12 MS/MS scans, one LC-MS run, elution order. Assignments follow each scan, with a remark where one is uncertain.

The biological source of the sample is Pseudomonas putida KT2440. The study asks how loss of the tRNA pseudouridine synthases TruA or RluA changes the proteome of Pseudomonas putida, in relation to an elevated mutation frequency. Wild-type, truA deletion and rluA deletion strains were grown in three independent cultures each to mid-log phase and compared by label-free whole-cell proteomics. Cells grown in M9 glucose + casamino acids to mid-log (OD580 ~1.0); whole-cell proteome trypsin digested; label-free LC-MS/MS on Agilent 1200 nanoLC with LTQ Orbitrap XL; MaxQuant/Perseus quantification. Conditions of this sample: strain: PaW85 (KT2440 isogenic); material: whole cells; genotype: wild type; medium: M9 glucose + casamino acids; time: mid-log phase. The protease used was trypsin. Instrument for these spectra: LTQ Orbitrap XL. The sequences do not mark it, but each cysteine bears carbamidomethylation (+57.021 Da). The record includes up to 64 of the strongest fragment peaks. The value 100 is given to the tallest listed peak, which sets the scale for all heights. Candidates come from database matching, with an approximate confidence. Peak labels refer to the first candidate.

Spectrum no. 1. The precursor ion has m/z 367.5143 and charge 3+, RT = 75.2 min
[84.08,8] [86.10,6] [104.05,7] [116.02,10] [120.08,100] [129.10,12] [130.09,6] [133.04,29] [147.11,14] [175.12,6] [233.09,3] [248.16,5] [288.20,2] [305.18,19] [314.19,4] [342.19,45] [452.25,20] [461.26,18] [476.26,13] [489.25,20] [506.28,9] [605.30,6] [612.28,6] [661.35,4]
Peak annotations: y1 +K = 147.11, y2 +T = 248.16, y3 +G = 305.18, y4 +F = 452.25, y5 +C = 612.28, b4 = 342.19, b5 +F = 489.25, y1-H2O = 129.10, y1-NH3 = 130.09, a4 = 314.19, a5 = 461.26, K-NH3 immonium = 84.08, F immonium = 120.08, C(cam) immonium = 133.04
Peptide: RAGGFCFGTK - 0.99
Modifications: only the fixed ones
Protein: Aconitate hydratase B (acnB, Q88KF1)
Residues the ladder does not order: R1-G4

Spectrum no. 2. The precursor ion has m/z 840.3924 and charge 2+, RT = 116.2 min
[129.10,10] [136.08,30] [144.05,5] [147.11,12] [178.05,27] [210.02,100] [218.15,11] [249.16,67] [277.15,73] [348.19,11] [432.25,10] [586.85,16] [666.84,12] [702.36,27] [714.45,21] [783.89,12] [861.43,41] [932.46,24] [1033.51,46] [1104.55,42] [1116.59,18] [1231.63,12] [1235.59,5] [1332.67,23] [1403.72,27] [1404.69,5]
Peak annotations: y1 +K = 147.11, y4 +GLD = 432.25, y9 = 861.43, y10 +A = 932.46, y11 +T = 1033.51, y12 +A = 1104.55, y13 +M = 1235.59, y1-H2O = 129.10
Peptide: IDDTMATAGATAEGLDK - 0.90
Modifications: none
Protein: Uncharacterized protein (PP_4738, Q88DT1)
Residues the ladder does not order: I1-T4, G9-E13, G14-D16

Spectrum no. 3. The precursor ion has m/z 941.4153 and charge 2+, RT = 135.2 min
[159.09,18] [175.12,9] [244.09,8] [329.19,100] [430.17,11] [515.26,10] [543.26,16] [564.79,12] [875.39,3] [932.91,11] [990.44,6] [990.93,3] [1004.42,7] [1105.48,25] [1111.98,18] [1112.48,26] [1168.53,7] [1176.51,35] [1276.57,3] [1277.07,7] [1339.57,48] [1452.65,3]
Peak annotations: y1 +R = 175.12, y3 +PG = 329.19, y8 = 875.39, y9 +E = 1004.42, y10 +T = 1105.48, y11 +A = 1176.51, y12 +Y = 1339.57, y13 +L = 1452.65, b3 +GGE = 244.09, b4 +W = 430.17, b5 +L = 543.26, a5 = 515.26, p-NH3²⁺ = 932.91, W immonium = 159.09
Peptide: GGEWLYATENDTTDPGR - 0.99
Modifications: none
Protein: DUF1513 domain-containing protein (PP_0908, Q88PE2)
Residues the ladder does not order: G1-E3, N10-D14, P15-G16

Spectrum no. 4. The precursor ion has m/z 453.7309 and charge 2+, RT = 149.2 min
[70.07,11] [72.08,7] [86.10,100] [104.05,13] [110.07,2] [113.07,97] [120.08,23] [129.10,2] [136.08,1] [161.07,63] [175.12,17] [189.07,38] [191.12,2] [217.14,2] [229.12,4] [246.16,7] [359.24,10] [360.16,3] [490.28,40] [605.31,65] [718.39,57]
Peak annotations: y1 +R = 175.12, y2 +A = 246.16, y3 +I = 359.24, y4 +M = 490.28, y5 +D = 605.31, y6 +L = 718.39, b2 +GM = 189.07, a2 = 161.07, LD internal = 229.12, MLD internal = 360.16, L/I immonium = 86.10, M immonium = 104.05
Peptide: GMLDMIAR - 0.99
Modifications: none
Protein: Polyphosphate kinase (ppk, Q88CG4)
Residues the ladder does not order: G1-M2

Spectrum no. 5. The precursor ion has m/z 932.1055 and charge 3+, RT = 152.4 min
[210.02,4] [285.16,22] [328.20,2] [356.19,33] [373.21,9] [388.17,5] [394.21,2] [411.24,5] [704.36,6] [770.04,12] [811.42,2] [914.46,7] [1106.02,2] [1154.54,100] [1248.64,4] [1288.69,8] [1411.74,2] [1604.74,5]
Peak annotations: y3 +PEK = 373.21, y6 +PYA = 704.36, y19²⁺ = 1106.02, y20²⁺ +P = 1154.54, b3 +AVN = 285.16, b4 +A = 356.19, a4 = 328.20
Peptide: AVNAMPPTQWSYDDSIKDAPYAPEK - 0.90
Modifications: none
Protein: Dipeptide ABC transporter-periplasmic binding protein (dppA-II, Q88PG6)
Residues the ladder does not order: A1-N3, P7-A19, P20-A22, P23-K25

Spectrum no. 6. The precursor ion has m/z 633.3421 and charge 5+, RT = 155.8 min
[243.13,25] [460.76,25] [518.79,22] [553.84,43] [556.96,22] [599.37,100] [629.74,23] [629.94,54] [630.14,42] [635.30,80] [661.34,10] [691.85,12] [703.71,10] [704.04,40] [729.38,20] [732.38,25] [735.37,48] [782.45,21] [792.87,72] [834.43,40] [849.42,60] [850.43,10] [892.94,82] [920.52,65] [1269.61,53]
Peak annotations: y5 = 599.37, y8 +PSH = 920.52, y8²⁺ = 460.76, y12²⁺ = 729.38, y14²⁺ +PI = 834.43, y18³⁺ = 703.71, b10-H2O²⁺ = 518.79, p-H2O⁵⁺ = 629.74, p-NH3⁵⁺ = 629.94, p-NH3⁵⁺ M+1 = 630.14
Peptide: QILEASGQKVPESKPIFEFNPSHPLIEK - 0.60

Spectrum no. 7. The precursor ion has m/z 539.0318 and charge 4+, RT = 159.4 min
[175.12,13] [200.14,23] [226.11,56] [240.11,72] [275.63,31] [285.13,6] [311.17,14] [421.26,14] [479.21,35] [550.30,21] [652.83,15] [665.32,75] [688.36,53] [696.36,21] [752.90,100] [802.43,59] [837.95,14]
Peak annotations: y1 +R = 175.12, y3 +VF = 421.26, y4 +E = 550.30, y5 +D = 665.32, y12²⁺ = 696.36, y13²⁺ +I = 752.90, y14²⁺ +V = 802.43, y15²⁺ +A = 837.95, b2 +HF = 285.13, b4 +GH = 479.21, b4²⁺ = 240.11, b5²⁺ +A = 275.63, b12²⁺ = 652.83, b13²⁺ +A = 688.36
Peptide: HFGHAVISRPMAAIDEVFR - 0.99
Modifications: none
Protein: Bifunctional chorismate mutase/prephenate dehydratase (pheA, Q88M06)
Residues the ladder does not order: H1-F2, G3-H4, S8-A12, V17-F18

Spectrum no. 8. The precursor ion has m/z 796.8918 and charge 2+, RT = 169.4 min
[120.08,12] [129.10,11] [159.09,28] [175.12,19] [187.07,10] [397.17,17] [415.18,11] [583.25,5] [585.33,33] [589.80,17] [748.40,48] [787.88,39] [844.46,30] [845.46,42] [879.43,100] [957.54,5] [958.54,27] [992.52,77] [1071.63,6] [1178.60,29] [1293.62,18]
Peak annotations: y1 +R = 175.12, y6 = 748.40, y7 +M = 879.43, y8 +L = 992.52, y9 +W = 1178.60, y9²⁺ = 589.80, y10 +D = 1293.62, b2 +EG = 187.07, b4 +LD = 415.18, b4-H2O = 397.17, b5-H2O = 583.25, p-H2O²⁺ = 787.88, W immonium = 159.09
Peptide: EGLDWLMNETTKR - 0.99
Modifications: none
Protein: DNA gyrase subunit B (gyrB, P13364)
Residues the ladder does not order: E1-G2, N8-K12

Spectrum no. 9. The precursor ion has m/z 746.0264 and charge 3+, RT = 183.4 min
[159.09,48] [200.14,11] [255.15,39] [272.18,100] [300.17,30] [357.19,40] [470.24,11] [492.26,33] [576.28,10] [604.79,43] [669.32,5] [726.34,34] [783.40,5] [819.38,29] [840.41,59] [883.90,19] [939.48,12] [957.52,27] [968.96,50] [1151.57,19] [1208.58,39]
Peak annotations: y4 = 492.26, y7 +GPH = 783.40, y8 +G = 840.41, y9 +V = 939.48, y9²⁺ = 470.24, y11 +PD = 1151.57, y11²⁺ = 576.28, y12 +G = 1208.58, y12²⁺ = 604.79, y13²⁺ +E = 669.32, y14²⁺ +N = 726.34, y15²⁺ +W = 819.38, y16²⁺ +E = 883.90, y18²⁺ +GI = 968.96, b2 +WL = 300.17, b3 +G = 357.19, a2 = 272.18, W immonium = 159.09
Peptide: WLGIEWNEGPDVGGPHGPYR - 0.99
Modifications: none
Protein: Glutamate--tRNA ligase (gltX, Q88LF6)
Residues the ladder does not order: W1-L2, P10-D11, G14-H16, G17-R20

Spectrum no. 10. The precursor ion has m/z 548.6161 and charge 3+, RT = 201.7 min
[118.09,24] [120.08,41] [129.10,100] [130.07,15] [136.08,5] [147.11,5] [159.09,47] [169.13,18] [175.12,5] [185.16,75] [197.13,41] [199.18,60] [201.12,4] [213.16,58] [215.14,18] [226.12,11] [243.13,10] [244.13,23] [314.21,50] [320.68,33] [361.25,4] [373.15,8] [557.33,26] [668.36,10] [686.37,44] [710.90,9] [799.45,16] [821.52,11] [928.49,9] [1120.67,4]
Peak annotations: y1 +V = 118.09, y3 +PV = 314.21, y5 +DK = 557.33, y6 +E = 686.37, y7 +L = 799.45, y8 +E = 928.49, b2 +VL = 213.16, y6-H2O = 668.36, a2 = 185.16, PV-CO internal = 169.13, PV internal = 197.13, EL-CO internal = 215.14, EL internal = 243.13, DK internal = 244.13, ADW internal = 373.15, W immonium = 159.09
Peptide: VLADWMELEDKPVV - 0.99
Modifications: none
Protein: Probable GTP-binding protein EngB (engB, Q88RK5)
Residues the ladder does not order: V1-L2, A3-M6, D10-K11, P12-V13

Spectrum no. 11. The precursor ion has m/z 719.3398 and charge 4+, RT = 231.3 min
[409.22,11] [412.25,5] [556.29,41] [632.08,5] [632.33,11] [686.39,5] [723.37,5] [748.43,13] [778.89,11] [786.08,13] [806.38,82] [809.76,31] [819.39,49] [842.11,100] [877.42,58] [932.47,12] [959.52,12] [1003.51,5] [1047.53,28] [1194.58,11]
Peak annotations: y3 +YAR = 409.22, y4 +F = 556.29, y6 +SY = 806.38, y7 +A = 877.42, y9 +GL = 1047.53, y10 +F = 1194.58, b7 = 819.39, b8 +I = 932.47, b9 +A = 1003.51
Peptide: FKDEAEVIAMSNDTEFGLASYFYAR - 0.90
Modifications: none
Protein: Glutarate-semialdehyde dehydrogenase (davD, Q88RC0)
Residues the ladder does not order: F1-V7, M10-E15, G17-L18, S20-Y21, Y23-R25

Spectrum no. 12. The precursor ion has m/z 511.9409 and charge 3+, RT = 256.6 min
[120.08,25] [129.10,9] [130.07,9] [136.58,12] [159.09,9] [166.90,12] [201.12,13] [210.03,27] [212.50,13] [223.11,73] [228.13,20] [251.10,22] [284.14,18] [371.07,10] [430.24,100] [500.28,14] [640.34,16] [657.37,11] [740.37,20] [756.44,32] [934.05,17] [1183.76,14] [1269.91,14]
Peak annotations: y3 +PWK = 430.24, y5 +QV = 657.37, y6 +V = 756.44, b2 +SY = 251.10, y1-H2O = 129.10, y5-NH3 = 640.34, a2 = 223.11, VQ internal = 228.13, PW internal = 284.14, W immonium = 159.09
Peptide: SYLDWLVQVPWK - 0.45 / SYIDWLVQVPWK - 0.45